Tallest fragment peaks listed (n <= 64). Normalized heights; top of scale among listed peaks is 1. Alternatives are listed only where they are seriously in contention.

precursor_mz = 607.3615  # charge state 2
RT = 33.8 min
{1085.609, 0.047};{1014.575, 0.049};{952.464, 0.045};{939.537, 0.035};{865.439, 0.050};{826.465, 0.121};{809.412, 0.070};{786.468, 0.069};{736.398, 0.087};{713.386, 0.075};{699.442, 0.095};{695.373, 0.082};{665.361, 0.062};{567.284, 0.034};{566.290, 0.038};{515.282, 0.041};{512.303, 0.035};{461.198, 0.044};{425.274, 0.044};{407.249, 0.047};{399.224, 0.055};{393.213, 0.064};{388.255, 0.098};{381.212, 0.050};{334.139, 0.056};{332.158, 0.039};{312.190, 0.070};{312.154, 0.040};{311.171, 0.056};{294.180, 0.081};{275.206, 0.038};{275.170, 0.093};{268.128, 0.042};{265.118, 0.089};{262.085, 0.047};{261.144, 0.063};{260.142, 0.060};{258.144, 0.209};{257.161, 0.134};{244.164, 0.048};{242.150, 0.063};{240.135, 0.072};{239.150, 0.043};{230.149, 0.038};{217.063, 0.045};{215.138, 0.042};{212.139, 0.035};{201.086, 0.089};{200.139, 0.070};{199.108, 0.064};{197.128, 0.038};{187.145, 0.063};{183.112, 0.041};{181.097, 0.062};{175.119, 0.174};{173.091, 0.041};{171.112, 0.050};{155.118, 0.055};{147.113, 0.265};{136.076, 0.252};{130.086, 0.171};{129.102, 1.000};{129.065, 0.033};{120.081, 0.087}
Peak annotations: 129.102: y1-H2O; 130.086: y1-NH3; 147.113: y1; 183.112: b2-NH3; 200.139: b2; 257.161: y2-H2O; 258.144: b5++; 275.170: y2; 294.180: internal PTI-H2O; 311.171: b3-H2O; 312.154: b3-NH3; 312.190: internal PTI; 388.255: y3; 399.224: internal SPTI; 425.274: internal PTII; 515.282: b5; 695.373: b7-H2O; 699.442: y6; 713.386: b7; 786.468: y7; 826.465: b8; 939.537: b9; 1014.575: y9; 1085.609: y10
Putative IDs:
- KAEVSPTIIQK [0.99]
Modifications: none | Chemical formula: C54H96N14O17 | Error: +0.5 ppm | Intensity explained: 55% | Bond coverage: 8 of 10 | Measured neutral mass: 1212.708 Da

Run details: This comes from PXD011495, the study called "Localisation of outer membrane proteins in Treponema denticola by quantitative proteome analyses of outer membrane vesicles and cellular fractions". Sample origin: Treponema denticola ATCC 35405. Experimental condition: strain: ATCC 35405. Proteins were subjected to digestion with trypsin. Instrument | Q Exactive.